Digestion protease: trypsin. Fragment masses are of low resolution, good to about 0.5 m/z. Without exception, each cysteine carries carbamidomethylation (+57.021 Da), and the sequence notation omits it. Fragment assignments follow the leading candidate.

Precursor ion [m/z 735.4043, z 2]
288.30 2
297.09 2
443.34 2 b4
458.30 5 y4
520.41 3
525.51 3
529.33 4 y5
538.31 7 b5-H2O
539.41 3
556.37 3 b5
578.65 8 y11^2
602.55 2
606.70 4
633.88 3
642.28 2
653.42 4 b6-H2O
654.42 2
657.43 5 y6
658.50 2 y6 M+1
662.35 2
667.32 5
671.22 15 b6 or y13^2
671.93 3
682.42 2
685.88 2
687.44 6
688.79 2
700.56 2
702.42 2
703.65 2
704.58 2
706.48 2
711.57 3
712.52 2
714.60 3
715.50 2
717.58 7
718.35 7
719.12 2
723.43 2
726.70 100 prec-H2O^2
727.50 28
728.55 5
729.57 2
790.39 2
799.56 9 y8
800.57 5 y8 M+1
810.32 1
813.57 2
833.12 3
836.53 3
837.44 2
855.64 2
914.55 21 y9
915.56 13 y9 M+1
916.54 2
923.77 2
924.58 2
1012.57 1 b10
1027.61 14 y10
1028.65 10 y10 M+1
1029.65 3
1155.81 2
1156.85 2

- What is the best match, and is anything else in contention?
  EGQKLDAAQAGILR 99%

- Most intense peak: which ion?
  m/z 726.70 represents prec-H2O^2, namely the whole peptide after loss of water.

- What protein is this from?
  Ribosome assembly factor mrt4 (CHLRE_06g261700v5, A0A2K3DMS1), residues 183 to 196.